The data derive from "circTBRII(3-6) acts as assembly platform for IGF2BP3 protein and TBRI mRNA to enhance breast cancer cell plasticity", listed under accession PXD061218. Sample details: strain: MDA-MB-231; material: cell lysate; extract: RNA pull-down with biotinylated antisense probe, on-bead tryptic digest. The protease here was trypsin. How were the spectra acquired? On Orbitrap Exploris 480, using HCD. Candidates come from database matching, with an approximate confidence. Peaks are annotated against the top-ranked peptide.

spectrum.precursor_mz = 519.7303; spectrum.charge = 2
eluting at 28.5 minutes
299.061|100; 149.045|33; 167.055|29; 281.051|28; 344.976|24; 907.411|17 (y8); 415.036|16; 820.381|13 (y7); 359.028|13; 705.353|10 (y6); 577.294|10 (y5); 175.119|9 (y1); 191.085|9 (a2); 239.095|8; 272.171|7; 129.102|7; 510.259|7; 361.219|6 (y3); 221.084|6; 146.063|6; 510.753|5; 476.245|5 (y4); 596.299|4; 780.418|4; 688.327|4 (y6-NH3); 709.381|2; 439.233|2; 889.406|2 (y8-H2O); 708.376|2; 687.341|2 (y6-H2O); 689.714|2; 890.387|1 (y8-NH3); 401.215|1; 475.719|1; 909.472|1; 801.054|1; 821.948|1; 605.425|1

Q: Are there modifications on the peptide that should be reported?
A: Negative.

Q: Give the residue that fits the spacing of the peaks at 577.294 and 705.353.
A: The match is glutamine (Q): gap 128.059, residue mass 128.059.

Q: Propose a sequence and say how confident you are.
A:
- MSDQTDSVR (confident)